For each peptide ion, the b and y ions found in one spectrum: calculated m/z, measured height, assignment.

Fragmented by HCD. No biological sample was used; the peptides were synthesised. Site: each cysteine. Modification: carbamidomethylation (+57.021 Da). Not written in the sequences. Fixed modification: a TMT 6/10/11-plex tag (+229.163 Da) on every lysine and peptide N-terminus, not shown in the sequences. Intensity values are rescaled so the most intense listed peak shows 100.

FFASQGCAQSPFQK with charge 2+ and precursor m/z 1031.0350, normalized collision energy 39
<pre>
376.28 | 72 y1
377.24 | 100 b1
504.33 | 40 y2
524.31 | 73 b2
595.34 | 55 b3
651.40 | 9 y3
682.38 | 30 b4
748.46 | 94 y4
810.43 | 21 b5
835.49 | 41 y5
867.46 | 14 b6
963.55 | 8 y6
1027.49 | 19 b7
1034.58 | 9 y7
1098.52 | 13 b8
1194.61 | 4 y8
1226.58 | 15 b9
1251.64 | 9 y9
1313.61 | 10 b10
1379.69 | 2 y10
1466.73 | 4 y11
1537.76 | 2 y12
1684.83 | 1 y13
</pre>

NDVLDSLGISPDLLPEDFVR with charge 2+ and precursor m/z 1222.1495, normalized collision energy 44
<pre>
175.12 | 29 y1
274.19 | 4 y2
344.21 | 17 b1
421.26 | 45 y3
459.24 | 100 b2
536.28 | 11 y4
558.31 | 28 b3
665.33 | 1 y5
671.39 | 13 b4
762.38 | 13 y6
786.42 | 40 b5
873.45 | 15 b6
875.46 | 4 y7
986.54 | 5 b7
988.55 | 30 y8
1043.56 | 17 b8
1103.57 | 1 y9
1156.64 | 3 b9
1200.63 | 5 y10
1243.67 | 1 b10
1287.66 | 3 y11
1457.76 | 3 y13
1657.88 | 4 y15
</pre>

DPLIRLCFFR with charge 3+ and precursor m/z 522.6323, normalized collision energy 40
<pre>
175.12 | 32 y1
322.19 | 4 y2
345.20 | 67 b1
412.76 | 6 b5++
442.25 | 20 b2
449.74 | 2 y6++
469.26 | 6 y3
506.28 | 2 y7++
549.32 | 14 b7++
555.33 | 32 b3
562.82 | 2 y8++
611.35 | 100 y9++
622.85 | 5 b8++
629.29 | 16 y4
668.42 | 7 b4
696.39 | 3 b9++
742.37 | 20 y5
</pre>

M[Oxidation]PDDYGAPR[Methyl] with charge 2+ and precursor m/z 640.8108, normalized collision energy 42
<pre>
189.13 | 32 y1
286.19 | 29 y2
357.22 | 6 y3
377.21 | 21 b1
414.25 | 13 y4
452.71 | 3 y8++
577.31 | 100 y5
589.29 | 1 b3
692.34 | 34 y6
704.31 | 6 b4
807.36 | 4 y7
904.42 | 45 y8
924.40 | 4 b6
995.43 | 2 b7
</pre>

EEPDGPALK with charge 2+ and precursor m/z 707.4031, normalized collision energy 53
<pre>
359.21 | 100 b1
376.28 | 42 y1
488.26 | 34 b2
489.36 | 15 y2
560.40 | 4 y3
585.31 | 3 b3
657.45 | 4 y4
700.34 | 17 b4
714.47 | 8 y5
757.36 | 8 b5
854.41 | 1 b6
925.45 | 1 b7
926.55 | 1 y7
</pre>

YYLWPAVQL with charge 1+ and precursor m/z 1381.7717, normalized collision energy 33
<pre>
260.16 | 3 y2
359.23 | 2 y3
393.23 | 21 b1
527.32 | 10 y5
556.30 | 52 b2
669.38 | 100 b3
713.40 | 4 y6
855.46 | 50 b4
952.51 | 2 b5
1023.55 | 10 b6
1122.62 | 5 b7
1250.68 | 2 b8
</pre>

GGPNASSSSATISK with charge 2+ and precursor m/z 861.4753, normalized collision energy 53
<pre>
287.19 | 98 b1
344.21 | 99 b2
376.28 | 29 y1
441.27 | 10 b3
463.31 | 41 y2
555.31 | 100 b4
576.39 | 7 y3
626.35 | 40 b5
677.44 | 5 y4
713.38 | 17 b6
748.48 | 3 y5
800.41 | 10 b7
887.44 | 6 b8
974.47 | 12 b9
1045.51 | 3 b10
</pre>

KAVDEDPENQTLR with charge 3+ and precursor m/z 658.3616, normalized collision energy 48
<pre>
175.12 | 82 y1
288.20 | 15 y2
294.22 | 28 b1++
329.74 | 25 b2++
379.27 | 12 b3++
389.25 | 6 y3
436.78 | 77 b4++
501.31 | 16 b5++
517.31 | 8 y4
558.82 | 99 b6++
587.43 | 13 b1
607.35 | 5 b7++
631.35 | 27 y5
658.47 | 4 b2
671.87 | 7 b8++
757.53 | 3 b3
760.39 | 7 y6
857.45 | 100 y7
872.56 | 9 b4
1101.52 | 3 y9
1116.63 | 8 b6
1216.54 | 2 y10
</pre>

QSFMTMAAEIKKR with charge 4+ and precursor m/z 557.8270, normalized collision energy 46
<pre>
120.08 | 67 F immonium
175.12 | 47 y1
334.91 | 8 y4+++
358.23 | 49 b1
401.60 | 2 y6+++
425.28 | 2 y7+++
445.26 | 100 b2
468.96 | 5 y8+++
501.86 | 10 y4++
502.65 | 4 y9+++
532.38 | 2 y2
546.33 | 5 y10+++
566.38 | 6 y5++
592.33 | 80 b3
601.90 | 17 y6++
637.42 | 30 y7++
685.40 | 3 b12+++
702.94 | 17 y8++
723.37 | 34 b4
753.47 | 14 y9++
818.99 | 4 y10++
824.42 | 16 b5
936.04 | 2 y12++
955.46 | 3 b6
</pre>

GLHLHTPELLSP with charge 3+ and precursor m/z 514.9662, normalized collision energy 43
<pre>
116.07 | 100 y1
203.10 | 38 y2
269.17 | 6 b3++
287.19 | 4 b1
325.71 | 2 b4++
394.24 | 24 b5++
400.28 | 21 b2
444.77 | 20 b6++
493.29 | 5 b7++
537.33 | 63 b3
557.81 | 18 b8++
558.31 | 10 y5
614.36 | 2 b9++
650.42 | 44 b4
787.48 | 11 b5
888.53 | 4 b6
</pre>

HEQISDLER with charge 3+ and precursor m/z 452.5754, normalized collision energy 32
<pre>
175.12 | 19 y1
184.12 | 8 b1++
248.64 | 14 b2++
304.16 | 10 y2
310.16 | 2 y5++
312.67 | 86 b3++
367.23 | 44 b1
369.21 | 5 b4++
412.73 | 3 b5++
417.25 | 37 y3
470.24 | 5 b6++
496.27 | 43 b2
532.27 | 26 y4
619.30 | 100 y5
624.33 | 44 b3
732.39 | 27 y6
737.41 | 2 b4
860.45 | 3 y7
939.47 | 1 b6
</pre>